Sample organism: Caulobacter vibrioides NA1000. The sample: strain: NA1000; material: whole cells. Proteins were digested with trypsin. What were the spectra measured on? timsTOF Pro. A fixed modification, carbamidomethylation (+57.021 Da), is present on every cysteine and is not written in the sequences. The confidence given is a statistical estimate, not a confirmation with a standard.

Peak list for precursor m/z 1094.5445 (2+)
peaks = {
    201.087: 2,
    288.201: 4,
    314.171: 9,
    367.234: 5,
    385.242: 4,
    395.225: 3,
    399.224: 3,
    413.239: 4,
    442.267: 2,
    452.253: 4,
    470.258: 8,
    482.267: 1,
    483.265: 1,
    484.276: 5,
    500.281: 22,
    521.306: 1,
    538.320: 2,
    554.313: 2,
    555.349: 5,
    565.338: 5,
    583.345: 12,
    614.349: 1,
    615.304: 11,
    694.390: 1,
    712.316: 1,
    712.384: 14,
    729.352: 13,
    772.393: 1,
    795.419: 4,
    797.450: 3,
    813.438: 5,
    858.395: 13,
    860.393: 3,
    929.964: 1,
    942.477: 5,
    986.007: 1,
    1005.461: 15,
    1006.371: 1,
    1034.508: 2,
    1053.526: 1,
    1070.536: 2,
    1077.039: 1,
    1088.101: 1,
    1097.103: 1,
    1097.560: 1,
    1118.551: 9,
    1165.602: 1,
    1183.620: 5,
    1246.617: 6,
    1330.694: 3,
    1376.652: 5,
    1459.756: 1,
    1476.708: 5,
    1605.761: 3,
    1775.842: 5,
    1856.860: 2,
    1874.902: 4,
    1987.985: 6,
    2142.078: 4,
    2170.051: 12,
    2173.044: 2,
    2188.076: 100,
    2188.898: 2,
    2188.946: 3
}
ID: EALVGIETEQLFENDPDLR
Reliability: almost certain, 99%
Explained intensity: 84%; Precursor neutral mass: 2187.074 Da; Termini: one end was not made by the enzyme
Explained peaks:
| m/z | ion |
|---|---|
| 201.087 | b2+ |
| 288.201 | y2+ |
| 314.171 | b3+ |
| 385.242 | a4+ |
| 395.225 | b4-H2O+ |
| 399.224 | VGIE internal |
| 413.239 | b4+ |
| 442.267 | a5+ |
| 452.253 | b5-H2O+ |
| 470.258 | b5+ |
| 482.267 | y4-H2O+ |
| 483.265 | y4-NH3+ |
| 500.281 | y4+ |
| 555.349 | a6+ |
| 565.338 | b6-H2O+ |
| 583.345 | b6+ |
| 615.304 | y5+ |
| 694.390 | b7-H2O+ |
| 712.316 | y6-NH3+ |
| 712.384 | b7+ |
| 729.352 | y6+ |
| 795.419 | b8-H2O+ |
| 813.438 | b8+ |
| 858.395 | y7+ |
| 942.477 | b9+ |
| 986.007 | y17-NH3++ |
| 1005.461 | y8+ |
| 1053.526 | b10-NH3+ |
| 1070.536 | b10+ |
| 1118.551 | y9+ |
| 1165.602 | b11-H2O+ |
| 1183.620 | b11+ |
| 1246.617 | y10+ |
| 1330.694 | b12+ |
| 1459.756 | b13+ |
| 1476.708 | y12+ |
| 1605.761 | y13+ |
| 1775.842 | y15+ |
| 1874.902 | y16+ |
| 1987.985 | y17+ |
| 2188.076 | precursor+ |